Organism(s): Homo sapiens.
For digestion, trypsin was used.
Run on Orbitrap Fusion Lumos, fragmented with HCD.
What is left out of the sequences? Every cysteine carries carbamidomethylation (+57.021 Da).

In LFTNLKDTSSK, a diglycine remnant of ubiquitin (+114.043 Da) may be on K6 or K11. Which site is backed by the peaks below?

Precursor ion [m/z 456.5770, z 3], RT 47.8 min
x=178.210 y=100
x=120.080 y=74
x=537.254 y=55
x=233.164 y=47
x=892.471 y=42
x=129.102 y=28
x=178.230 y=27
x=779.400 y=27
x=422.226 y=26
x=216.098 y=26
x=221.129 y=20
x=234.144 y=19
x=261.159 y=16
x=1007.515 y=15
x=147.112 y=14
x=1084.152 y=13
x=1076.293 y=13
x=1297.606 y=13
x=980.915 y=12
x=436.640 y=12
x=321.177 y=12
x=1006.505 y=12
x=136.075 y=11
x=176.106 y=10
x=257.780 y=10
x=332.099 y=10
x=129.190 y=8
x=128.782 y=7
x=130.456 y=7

The modification must be on K6, not on K11, to fit y2 at 234.144, y4 at 422.226 and y5 at 537.254. K6 is the site: LFTNLK[+114.0429]DTSSK.

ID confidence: 0.99
Fragment annotation:
  120.080 Imm-F
  537.254 y5
  233.164 a2
  892.471 y7
  129.102 y1-H2O
  779.400 y6
  422.226 y4
  216.098 internal-TN
  234.144 y2
  261.159 b2
  147.112 y1
  321.177 y3
  1006.505 y8